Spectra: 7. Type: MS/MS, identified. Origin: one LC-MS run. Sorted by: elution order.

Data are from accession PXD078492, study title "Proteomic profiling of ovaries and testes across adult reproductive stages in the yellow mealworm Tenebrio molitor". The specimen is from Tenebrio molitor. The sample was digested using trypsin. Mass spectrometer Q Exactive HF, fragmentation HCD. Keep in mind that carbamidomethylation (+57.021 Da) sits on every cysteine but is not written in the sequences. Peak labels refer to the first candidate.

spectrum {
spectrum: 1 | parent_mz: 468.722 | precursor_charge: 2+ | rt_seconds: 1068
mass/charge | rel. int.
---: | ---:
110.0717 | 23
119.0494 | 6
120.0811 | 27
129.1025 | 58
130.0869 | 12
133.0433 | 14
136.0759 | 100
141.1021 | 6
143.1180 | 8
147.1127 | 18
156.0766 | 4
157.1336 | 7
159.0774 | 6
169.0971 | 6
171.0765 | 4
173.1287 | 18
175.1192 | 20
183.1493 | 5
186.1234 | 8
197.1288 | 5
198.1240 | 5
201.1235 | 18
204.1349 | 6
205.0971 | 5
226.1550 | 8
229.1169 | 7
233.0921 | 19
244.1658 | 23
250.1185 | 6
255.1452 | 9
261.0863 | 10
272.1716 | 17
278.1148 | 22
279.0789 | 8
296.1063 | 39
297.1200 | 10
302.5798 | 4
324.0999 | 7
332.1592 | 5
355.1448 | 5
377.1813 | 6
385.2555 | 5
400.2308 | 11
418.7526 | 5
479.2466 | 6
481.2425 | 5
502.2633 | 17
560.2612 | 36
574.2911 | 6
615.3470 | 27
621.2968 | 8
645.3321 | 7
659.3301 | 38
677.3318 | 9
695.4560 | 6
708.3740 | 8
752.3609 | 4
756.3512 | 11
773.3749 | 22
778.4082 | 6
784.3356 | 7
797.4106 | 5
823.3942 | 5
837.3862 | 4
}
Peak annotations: 175.1192 = y1 +R, 272.1716 = y2 +P, 400.2308 = y3 +Q, 560.2612 = y4 +C, 659.3301 = y5 +V, 773.3749 = y6 +N, 278.1148 = b2 +YN, 377.1813 = b3 +V, 255.1452 = y2-17, 756.3512 = y6-17, 261.0863 = b2-17, 250.1185 = a2, 133.0433 = immonium C(cam), 136.0759 = immonium Y
Proposed peptide: YNVCQPR (confidence 0.99)
Theoretical neutral mass: 935.4283 Da
Explained intensity: 38%
Organism: Tenebrio molitor

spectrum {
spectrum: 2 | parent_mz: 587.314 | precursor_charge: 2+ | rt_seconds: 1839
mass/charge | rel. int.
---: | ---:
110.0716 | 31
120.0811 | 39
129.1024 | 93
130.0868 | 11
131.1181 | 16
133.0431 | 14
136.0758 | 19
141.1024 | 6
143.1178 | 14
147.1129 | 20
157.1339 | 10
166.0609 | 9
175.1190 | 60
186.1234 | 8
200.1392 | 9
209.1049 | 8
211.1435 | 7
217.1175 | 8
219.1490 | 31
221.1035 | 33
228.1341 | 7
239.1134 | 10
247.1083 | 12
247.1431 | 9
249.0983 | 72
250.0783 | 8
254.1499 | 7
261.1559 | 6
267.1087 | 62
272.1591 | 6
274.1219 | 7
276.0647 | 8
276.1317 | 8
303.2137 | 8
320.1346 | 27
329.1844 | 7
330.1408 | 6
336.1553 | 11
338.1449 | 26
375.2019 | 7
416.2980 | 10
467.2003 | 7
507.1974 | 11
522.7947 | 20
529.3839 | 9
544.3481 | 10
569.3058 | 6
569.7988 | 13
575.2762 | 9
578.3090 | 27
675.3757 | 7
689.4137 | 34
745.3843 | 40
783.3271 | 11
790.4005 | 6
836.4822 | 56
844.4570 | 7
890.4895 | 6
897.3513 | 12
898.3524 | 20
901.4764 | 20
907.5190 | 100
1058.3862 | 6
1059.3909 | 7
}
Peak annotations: 175.1190 = y1 +R, 303.2137 = y2 +K, 416.2980 = y3 +L, 529.3839 = y4 +I, 689.4137 = y5 +C, 836.4822 = y6 +F, 907.5190 = y7 +A, 522.7947 = y8^2 +H, 267.1087 = b2 +EH, 338.1449 = b3 +A, 890.4895 = y7-17, 249.0983 = b2-18, 320.1346 = b3-18, 467.2003 = b4-18, 239.1134 = a2, 578.3090 = precursor-18^2, 209.1049 = internal HA, 274.1219 = internal CI, 110.0716 = immonium H, 120.0811 = immonium F, 133.0431 = immonium C(cam)
Proposed peptide: EHAFCILKR (confidence 0.99)
Theoretical neutral mass: 1172.6124 Da
Explained intensity: 52%

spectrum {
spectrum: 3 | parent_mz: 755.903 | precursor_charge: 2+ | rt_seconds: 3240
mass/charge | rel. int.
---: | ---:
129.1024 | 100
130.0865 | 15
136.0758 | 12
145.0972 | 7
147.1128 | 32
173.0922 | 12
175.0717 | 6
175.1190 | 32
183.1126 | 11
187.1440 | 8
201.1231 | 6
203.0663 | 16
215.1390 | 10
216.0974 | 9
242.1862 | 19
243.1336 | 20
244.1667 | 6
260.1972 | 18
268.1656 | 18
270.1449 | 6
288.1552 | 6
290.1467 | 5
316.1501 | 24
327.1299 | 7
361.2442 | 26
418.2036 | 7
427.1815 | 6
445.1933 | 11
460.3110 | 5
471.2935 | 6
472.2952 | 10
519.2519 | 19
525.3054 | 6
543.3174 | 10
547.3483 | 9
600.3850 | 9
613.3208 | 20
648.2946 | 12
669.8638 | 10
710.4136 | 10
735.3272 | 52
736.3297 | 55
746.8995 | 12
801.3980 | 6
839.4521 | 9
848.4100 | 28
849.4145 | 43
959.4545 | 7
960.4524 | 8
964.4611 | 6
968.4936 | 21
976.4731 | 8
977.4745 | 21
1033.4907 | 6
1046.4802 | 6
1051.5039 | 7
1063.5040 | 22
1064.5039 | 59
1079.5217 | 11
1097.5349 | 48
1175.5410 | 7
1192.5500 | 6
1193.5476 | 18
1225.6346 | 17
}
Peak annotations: 147.1128 = y1 +K, 260.1972 = y2 +L, 361.2442 = y3 +T, 460.3110 = y4 +V, 547.3483 = y5 +S, 710.4136 = y6 +Y, 839.4521 = y7 +E, 968.4936 = y8 +E, 1097.5349 = y9 +E, 1225.6346 = y10 +K, 613.3208 = y10^2, 669.8638 = y11^2 +L, 173.0922 = b2 +AT, 543.3174 = b5 +LKE, 801.3980 = b7 +EE, 964.4611 = b8 +Y, 1051.5039 = b9 +S, 129.1024 = y1-18, 130.0865 = y1-17, 242.1862 = y2-18, 1079.5217 = y9-18, 268.1656 = b3-18, 525.3054 = b5-18, 1033.4907 = b9-18, 145.0972 = a2, 746.8995 = precursor-18^2, 270.1449 = internal SVT-18, 288.1552 = internal SVT, 136.0758 = immonium Y
Proposed peptide: ATLKEEEYSVTLK (confidence 0.99)
Theoretical neutral mass: 1509.7926 Da
Explained intensity: 46%
Organism: Tenebrio molitor
Apparently also in the isolation window: SDLESQLSETQDR/2 at m/z 754.35, with 175.1190 = y1, 203.0663 = b2, 290.1467 = y2, 316.1501 = b3, 418.2036 = y3, 445.1933 = b4, 519.2519 = y4, 648.2946 = y5, 735.3272 = y6, 848.4100 = y7, 976.4731 = y8, 1063.5040 = y9, 1192.5500 = y10

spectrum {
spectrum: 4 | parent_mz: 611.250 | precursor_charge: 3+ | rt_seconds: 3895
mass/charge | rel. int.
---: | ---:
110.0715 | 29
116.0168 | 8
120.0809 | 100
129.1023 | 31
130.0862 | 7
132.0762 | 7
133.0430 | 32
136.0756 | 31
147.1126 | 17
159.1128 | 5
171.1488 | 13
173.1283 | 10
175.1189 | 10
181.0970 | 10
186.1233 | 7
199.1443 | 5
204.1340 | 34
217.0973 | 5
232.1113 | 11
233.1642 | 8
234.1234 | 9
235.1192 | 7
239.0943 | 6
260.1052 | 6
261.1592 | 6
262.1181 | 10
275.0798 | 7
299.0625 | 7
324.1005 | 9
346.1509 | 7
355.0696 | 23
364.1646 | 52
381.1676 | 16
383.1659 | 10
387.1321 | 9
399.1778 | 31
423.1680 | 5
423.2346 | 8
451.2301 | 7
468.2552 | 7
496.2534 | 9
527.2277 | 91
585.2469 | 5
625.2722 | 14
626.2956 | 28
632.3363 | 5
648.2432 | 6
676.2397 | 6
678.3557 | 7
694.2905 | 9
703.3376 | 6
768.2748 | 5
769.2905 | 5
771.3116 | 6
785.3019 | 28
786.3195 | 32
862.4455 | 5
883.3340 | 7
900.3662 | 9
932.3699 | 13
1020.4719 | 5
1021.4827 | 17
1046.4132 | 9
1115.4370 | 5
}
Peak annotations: 147.1126 = y1 +K, 204.1340 = y2 +G, 364.1646 = y3 +C, 527.2277 = y4 +Y, 626.2956 = y5 +V, 786.3195 = y6 +C, 900.3662 = y7 +N, 262.1181 = b2 +NF, 399.1778 = b3 +H, 625.2722 = b5 +PE, 785.3019 = b6 +C, 932.3699 = b7 +F, 1046.4132 = b8 +N, 129.1023 = y1-18, 130.0862 = y1-17, 186.1233 = y2-18, 346.1509 = y3-18, 883.3340 = y7-17, 381.1676 = b3-18, 768.2748 = b6-17, 234.1234 = a2, 232.1113 = internal CV-28, 235.1192 = internal HP, 260.1052 = internal CV, 275.0798 = internal NC, 324.1005 = internal YC, 387.1321 = internal PEC, 423.1680 = internal CVY, 648.2432 = internal PECFN, 110.0715 = immonium H, 120.0809 = immonium F, 133.0430 = immonium C(cam), 136.0756 = immonium Y
Proposed peptide: NFHPECFNCVYCGK (confidence 0.99)
Theoretical neutral mass: 1830.7276 Da
Explained intensity: 74%
Organism: Tenebrio molitor

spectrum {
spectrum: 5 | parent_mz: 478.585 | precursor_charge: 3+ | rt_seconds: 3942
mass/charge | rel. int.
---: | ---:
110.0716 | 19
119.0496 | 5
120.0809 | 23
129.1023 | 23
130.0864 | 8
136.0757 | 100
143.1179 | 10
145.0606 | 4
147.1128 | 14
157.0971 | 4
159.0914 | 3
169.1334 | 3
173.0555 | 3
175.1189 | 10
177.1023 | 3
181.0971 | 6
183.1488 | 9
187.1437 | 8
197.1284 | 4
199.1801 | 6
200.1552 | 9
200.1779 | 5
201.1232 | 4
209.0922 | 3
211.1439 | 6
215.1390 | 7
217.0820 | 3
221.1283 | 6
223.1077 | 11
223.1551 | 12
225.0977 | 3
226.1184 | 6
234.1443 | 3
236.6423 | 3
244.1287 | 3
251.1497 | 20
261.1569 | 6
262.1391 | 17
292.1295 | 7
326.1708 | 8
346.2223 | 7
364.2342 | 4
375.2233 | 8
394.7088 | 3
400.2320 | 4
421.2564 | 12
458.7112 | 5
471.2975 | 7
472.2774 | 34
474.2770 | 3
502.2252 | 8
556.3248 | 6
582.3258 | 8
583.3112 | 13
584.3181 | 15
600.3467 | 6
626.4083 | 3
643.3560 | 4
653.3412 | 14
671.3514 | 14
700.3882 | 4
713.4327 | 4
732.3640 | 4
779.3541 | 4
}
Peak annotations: 147.1128 = y1 +K, 262.1391 = y2 +D, 375.2233 = y3 +L, 472.2774 = y4 +P, 236.6423 = y4^2, 251.1497 = b2 +HL, 364.2342 = b3 +L, 421.2564 = b4 +G, 584.3181 = b5 +Y, 671.3514 = b6 +S, 129.1023 = y1-18, 130.0864 = y1-17, 244.1287 = y2-18, 582.3258 = y5-18, 583.3112 = y5-17, 346.2223 = b3-18, 653.3412 = b6-18, 223.1551 = a2, 556.3248 = a5, 643.3560 = a6, 183.1488 = internal PL-28, 211.1439 = internal PL, 226.1184 = internal QP, 292.1295 = internal YQ, 326.1708 = internal PLD, 110.0716 = immonium H, 136.0757 = immonium Y
Proposed peptide: HLLGYSYQPLDK (confidence 0.99)
Theoretical neutral mass: 1432.7351 Da
Explained intensity: 66%

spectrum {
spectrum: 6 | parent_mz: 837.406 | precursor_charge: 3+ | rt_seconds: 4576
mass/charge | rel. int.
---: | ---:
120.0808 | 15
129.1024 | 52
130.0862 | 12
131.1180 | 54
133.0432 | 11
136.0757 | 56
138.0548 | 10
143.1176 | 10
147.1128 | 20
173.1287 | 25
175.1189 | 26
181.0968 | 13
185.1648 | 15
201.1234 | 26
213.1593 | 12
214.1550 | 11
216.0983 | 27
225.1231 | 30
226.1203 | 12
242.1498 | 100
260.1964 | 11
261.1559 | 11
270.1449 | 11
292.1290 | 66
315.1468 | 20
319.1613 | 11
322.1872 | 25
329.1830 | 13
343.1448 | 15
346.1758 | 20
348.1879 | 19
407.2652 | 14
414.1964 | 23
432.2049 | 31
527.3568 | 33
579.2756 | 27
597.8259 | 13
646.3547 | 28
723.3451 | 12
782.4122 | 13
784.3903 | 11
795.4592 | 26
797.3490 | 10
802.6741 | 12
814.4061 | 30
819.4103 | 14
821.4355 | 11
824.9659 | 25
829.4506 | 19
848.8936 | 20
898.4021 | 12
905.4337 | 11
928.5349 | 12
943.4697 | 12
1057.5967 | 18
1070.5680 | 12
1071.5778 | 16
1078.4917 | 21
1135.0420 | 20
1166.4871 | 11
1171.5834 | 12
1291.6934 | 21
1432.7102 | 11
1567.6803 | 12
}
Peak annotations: 147.1128 = y1 +K, 261.1559 = y2 +N, 348.1879 = y3 +S, 723.3451 = y6 +NNF, 898.4021 = y16^2, 1078.4917 = y20^2, 1135.0420 = y21^2 +L, 242.1498 = b2 +LQ, 129.1024 = y1-18, 130.0862 = y1-17, 225.1231 = b2-17, 214.1550 = a2, 329.1830 = internal QLS, 120.0808 = immonium F
Proposed peptide: LQLSSSVVESDGKNDDINNFSNK (confidence 0.90)
Theoretical neutral mass: 2509.1932 Da
Explained intensity: 26%
Organism: Tenebrio molitor

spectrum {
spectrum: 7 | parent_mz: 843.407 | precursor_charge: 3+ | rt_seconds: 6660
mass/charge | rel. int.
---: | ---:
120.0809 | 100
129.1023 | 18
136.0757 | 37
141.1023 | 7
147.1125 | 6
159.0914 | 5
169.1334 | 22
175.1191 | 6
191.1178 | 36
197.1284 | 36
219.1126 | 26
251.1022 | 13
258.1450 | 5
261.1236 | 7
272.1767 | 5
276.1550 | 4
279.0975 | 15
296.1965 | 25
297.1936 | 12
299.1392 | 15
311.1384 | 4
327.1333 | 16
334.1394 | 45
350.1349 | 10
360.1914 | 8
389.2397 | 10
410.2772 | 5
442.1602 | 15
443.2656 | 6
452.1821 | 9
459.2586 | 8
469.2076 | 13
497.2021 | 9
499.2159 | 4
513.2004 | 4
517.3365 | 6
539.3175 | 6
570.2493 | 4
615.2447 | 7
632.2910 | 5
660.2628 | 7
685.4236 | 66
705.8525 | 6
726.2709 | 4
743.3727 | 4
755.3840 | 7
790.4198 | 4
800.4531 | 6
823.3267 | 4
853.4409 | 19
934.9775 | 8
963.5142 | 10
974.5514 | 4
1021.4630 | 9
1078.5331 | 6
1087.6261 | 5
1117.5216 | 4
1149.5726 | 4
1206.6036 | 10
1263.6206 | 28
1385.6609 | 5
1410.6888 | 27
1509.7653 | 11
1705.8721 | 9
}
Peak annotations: 147.1125 = y1 +K, 276.1550 = y2 +E, 389.2397 = y3 +L, 517.3365 = y4 +K, 685.4236 = y6 +PA, 800.4531 = y7 +D, 963.5142 = y8 +Y, 1078.5331 = y9 +D, 1149.5726 = y10 +A, 1206.6036 = y11 +G, 1263.6206 = y12 +G, 1410.6888 = y13 +F, 705.8525 = y13^2, 1509.7653 = y14 +V, 755.3840 = y14^2, 1705.8721 = y16 +PV, 853.4409 = y16^2, 934.9775 = y17^2 +Y, 219.1126 = b2 +FA, 334.1394 = b3 +D, 497.2021 = b4 +Y, 660.2628 = b5 +Y, 823.3267 = b6 +Y, 129.1023 = y1-18, 258.1450 = y2-18, 191.1178 = a2, 469.2076 = a4, 169.1334 = internal PV-28, 197.1284 = internal PV, 251.1022 = internal DY-28, 261.1236 = internal YP, 279.0975 = internal DY, 296.1965 = internal PVV, 297.1936 = internal PAK, 299.1392 = internal YY-28, 327.1333 = internal YY, 350.1349 = internal ADY, 360.1914 = internal YPV, 410.2772 = internal PAKL, 442.1602 = internal DYY, 443.2656 = internal PVVF, 459.2586 = internal YPVV, 513.2004 = internal ADYY, 539.3175 = internal PAKLE, 120.0809 = immonium F, 136.0757 = immonium Y
Proposed peptide: FADYYYPVVFGGADYDPAKLEK (confidence 0.99)
Theoretical neutral mass: 2527.1947 Da
Explained intensity: 89%
Organism: Tenebrio molitor